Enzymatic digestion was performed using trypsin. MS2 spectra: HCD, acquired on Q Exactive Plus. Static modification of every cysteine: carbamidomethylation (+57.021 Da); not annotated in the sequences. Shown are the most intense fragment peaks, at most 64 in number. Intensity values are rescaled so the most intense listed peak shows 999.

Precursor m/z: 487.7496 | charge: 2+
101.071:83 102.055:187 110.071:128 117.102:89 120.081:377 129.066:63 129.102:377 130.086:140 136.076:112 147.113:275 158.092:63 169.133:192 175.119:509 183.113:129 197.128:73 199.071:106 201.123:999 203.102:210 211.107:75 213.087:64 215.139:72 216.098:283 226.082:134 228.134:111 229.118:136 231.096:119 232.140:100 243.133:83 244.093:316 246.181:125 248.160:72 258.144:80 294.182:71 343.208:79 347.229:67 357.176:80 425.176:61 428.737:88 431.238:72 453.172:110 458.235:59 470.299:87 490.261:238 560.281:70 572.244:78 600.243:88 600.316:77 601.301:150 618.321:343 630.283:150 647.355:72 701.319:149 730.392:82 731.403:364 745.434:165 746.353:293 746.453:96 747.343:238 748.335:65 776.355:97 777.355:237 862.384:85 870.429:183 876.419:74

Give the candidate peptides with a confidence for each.
* NEIQSIDR (98%)

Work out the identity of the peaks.
| m/z | ion |
|---|---|
| 175.119 | y1 |
| 731.403 | y6 |
| 618.321 | y5 |
| 244.093 | b2 |
| 216.098 | a2 |
| 490.261 | y4 |
| 102.055 | immonium E |
| 226.082 | b2-H2O |
| 101.071 | immonium Q |
| 357.176 | b3 |
| 158.092 | y1-NH3 |

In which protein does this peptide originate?
Peroxidasin homolog (PXDN, Q92626), residues 120 to 127.

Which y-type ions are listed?
y1, y4, y5 and y6.